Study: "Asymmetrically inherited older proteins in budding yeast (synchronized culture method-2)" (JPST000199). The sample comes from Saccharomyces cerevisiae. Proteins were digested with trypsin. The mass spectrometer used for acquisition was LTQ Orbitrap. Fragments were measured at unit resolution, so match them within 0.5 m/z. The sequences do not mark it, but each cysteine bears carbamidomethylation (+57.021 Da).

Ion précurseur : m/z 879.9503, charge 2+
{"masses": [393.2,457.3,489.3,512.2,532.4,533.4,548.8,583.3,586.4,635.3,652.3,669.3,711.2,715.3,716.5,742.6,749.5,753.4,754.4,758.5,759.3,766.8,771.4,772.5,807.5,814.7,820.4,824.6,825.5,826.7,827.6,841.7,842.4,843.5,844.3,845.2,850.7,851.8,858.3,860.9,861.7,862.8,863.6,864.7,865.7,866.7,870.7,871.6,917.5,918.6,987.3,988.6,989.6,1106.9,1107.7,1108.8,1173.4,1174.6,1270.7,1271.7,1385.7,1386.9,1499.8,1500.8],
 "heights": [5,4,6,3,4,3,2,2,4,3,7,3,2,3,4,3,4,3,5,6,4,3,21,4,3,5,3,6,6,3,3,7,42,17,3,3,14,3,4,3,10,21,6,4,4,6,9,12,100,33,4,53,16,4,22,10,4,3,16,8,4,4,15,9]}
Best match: MK[Label:13C(6)]NDYLAPAYEYLR[Label:13C(6)]
Probability: 99%
Mods: a heavy SILAC label on K2 and a heavy SILAC label on R14; Molecular formula: C68[13C]12H119N19O23S; Calculated mass: 1757.8850 Da; Precursor mass error: +0.6 ppm; Cleavages seen: 6 of 13; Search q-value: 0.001; Protein match: Glucan 1,3-beta-glucosidase I/II (EXG1, P23776); Residues: 243-256; Stretches of unproven order: M1-L6, Y12-R14
Interpreted peaks:
- 917.5: y7
- 988.6: y8
- 842.4: b7
- 918.6: y7 isotope
- 771.4: b6
- 843.5: b7 isotope
- 989.6: y8 isotope
- 870.7: precursor-H2O++
- 754.4: b6-NH3
- 749.5: y5
- 772.5: b6 isotope
- 457.3: y3
- 1173.4: b10
- 586.4: y4
- 820.4: y6
- 753.4: b6-H2O
- 1174.6: b10 isotope